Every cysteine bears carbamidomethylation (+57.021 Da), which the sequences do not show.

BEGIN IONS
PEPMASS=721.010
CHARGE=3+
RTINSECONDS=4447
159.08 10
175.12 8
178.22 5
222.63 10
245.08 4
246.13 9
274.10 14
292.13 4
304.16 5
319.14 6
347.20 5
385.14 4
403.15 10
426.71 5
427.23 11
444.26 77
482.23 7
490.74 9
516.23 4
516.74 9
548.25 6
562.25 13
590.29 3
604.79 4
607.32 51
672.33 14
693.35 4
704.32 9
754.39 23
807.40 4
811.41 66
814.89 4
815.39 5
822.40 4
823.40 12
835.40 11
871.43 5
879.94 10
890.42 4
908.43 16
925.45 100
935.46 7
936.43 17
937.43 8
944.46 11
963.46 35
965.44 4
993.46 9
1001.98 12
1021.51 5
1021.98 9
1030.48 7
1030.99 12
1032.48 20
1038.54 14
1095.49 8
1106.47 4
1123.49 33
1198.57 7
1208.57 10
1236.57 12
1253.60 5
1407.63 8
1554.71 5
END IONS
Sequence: TGDEIRYQCINGFYPATR, 0.99
Modifications: only the fixed ones | Order not shown by the fragments: A16-T17
Annotated peaks: 159.08 b2, 175.12 y1, 222.63 y4++, 245.08 internal-DE, 274.10 b3, 292.13 internal-YQ, 304.16 y5++, 319.14 internal-NGF, 347.20 y3, 385.14 b4-H2O, 403.15 b4, 427.23 y4-NH3, 444.26 y4, 482.23 b8++, 516.23 b5, 562.25 b9++, 590.29 y5-NH3, 607.32 y5, 672.33 b6, 704.32 b12++, 754.39 y6, 807.40 a7, 811.41 y7, 814.89 y13-NH3++, 815.39 y13-NH3++ isotope, 823.40 y13++, 835.40 b7, 871.43 y14-NH3++, 879.94 y14++, 908.43 y8-NH3, 925.45 y8, 935.46 y15-H2O++, 944.46 y15++, 963.46 b8, 993.46 y16-NH3++, 1001.98 y16++, 1021.51 y9-NH3, 1021.98 y17-NH3++, 1030.48 y17++, 1030.99 y17++ isotope, 1038.54 y9, 1095.49 a9, 1106.47 b9-NH3, 1123.49 b9, 1198.57 y10, 1208.57 a10, 1236.57 b10, 1407.63 b12, 1554.71 b13

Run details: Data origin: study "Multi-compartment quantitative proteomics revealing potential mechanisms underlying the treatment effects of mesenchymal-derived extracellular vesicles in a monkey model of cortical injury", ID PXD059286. The sample analysed here came from Macaca mulatta. Experimental condition: material: depleted plasma; health: cortical injury of primary motor cortex; time: 14 days after injury (before second infusion). Peptides were generated by digestion with trypsin. Which instrument and fragmentation? Orbitrap Fusion Lumos and HCD.